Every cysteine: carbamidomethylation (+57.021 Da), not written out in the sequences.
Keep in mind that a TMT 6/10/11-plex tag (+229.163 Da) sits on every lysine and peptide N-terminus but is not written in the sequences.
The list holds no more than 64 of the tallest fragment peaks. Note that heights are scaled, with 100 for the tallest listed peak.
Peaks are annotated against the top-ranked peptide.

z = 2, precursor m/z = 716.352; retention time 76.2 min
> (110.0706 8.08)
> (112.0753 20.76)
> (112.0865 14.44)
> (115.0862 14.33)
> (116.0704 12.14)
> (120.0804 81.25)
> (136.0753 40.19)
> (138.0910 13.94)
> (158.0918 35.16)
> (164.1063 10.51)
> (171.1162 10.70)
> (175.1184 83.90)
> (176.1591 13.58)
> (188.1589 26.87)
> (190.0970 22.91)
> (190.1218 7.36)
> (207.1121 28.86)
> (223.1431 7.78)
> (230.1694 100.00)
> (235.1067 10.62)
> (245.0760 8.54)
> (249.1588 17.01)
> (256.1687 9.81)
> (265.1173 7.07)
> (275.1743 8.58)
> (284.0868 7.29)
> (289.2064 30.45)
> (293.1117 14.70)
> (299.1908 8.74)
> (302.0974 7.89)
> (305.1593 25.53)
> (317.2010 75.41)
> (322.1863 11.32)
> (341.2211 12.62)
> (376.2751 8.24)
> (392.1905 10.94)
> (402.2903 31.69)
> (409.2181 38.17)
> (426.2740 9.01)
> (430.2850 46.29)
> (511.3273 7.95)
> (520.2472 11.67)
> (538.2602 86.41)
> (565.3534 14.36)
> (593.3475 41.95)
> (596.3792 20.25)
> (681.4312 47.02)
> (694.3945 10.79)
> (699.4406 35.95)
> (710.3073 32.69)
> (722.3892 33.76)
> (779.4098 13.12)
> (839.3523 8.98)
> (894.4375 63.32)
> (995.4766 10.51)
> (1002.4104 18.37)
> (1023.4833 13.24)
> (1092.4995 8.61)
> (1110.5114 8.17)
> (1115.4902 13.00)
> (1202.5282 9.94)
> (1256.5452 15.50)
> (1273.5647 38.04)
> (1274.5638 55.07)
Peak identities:
- 175.1184: y1
- 322.1863: y2
- 409.2181: y3
- 538.2602: y4
- 710.3073: y6
- 839.3523: y7
- 1002.4104: y8
- 1115.4902: y9
- 317.2010: b1
- 430.2850: b2
- 593.3475: b3
- 722.3892: b4
- 779.4098: b5
- 894.4375: b6
- 1023.4833: b7
- 1110.5114: b8
- 158.0918: y1-NH3
- 305.1593: y2-NH3
- 392.1905: y3-NH3
- 520.2472: y4-H2O
- 1092.4995: b8-H2O
- 289.2064: a1
- 402.2903: a2
- 565.3534: a3
- 694.3945: a4
- 207.1121: int(SF-CO)
- 235.1067: int(SF)
- 245.0760: int(DE)
- 265.1173: int(YE-CO)
- 284.0868: int(EGD-H2O)
- 293.1117: int(YE)
- 302.0974: int(EGD)
- 112.0865: Imm-R-NH3
- 120.0804: Imm-F
- 136.0753: Imm-Y
- 230.1694: whole tag
Proposed peptide: SIYEGDESFR - 0.99
Elemental formula: C60[13C]4H95N14[15N]O22; Theoretical neutral mass: 1430.6881 Da; Explained intensity: 69%; Backbone bonds with an ion: 9 of 9; Protein's organism: Homo sapiens; Observed mass: 1430.689 Da; Stretches of unproven order: none

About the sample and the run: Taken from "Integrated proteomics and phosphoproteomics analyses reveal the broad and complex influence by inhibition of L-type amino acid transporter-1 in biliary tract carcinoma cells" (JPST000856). The biological material was derived from Homo sapiens. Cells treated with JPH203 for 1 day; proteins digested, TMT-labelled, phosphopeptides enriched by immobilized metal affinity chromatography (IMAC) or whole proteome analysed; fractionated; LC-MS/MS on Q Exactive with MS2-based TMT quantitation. Recorded for this sample: strain: KKU-100; material: biliary tract cancer cells; extract: whole proteome. Proteolysis: trypsin. Instrument = Q Exactive.